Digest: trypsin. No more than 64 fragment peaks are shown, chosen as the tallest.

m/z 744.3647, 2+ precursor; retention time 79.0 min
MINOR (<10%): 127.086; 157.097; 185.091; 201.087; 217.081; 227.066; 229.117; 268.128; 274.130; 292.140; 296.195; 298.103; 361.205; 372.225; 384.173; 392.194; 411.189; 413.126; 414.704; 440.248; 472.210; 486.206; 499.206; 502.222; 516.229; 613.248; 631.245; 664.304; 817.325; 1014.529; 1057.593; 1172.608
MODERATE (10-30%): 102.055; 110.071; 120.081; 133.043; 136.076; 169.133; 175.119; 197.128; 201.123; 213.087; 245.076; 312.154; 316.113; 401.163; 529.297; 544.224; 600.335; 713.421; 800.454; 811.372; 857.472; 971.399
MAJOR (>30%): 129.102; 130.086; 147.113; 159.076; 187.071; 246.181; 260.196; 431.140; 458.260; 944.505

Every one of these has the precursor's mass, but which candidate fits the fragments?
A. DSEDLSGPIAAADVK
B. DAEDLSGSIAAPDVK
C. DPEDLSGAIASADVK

The peptide is DAEDLSGSIAAPDVK (B). Series b and y, matched ions: 3 for A, 16 for B and 4 for C.

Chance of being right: 99%
Peak annotations:
E immonium: 102.055
y1-H2O: 129.102
y1-NH3: 130.086
y1: 147.113
a2: 159.076
PD-CO internal: 185.091
b2: 187.071
AE internal: 201.087
LS internal: 201.123
PD internal: 213.087
ED-CO internal: 217.081
ED-H2O internal: 227.066
DL internal: 229.117
ED internal: 245.076
y2: 246.181
b3-H2O: 298.103
PDV internal: 312.154
b3: 316.113
y3: 361.205
b4-H2O: 413.126
b4: 431.140
y4-H2O: 440.248
y4: 458.260
a5: 516.229
y5: 529.297
b5: 544.224
y6: 600.335
b6-H2O: 613.248
y7: 713.421
y8: 800.454
y9: 857.472
y10: 944.505
y11: 1057.593
y12: 1172.608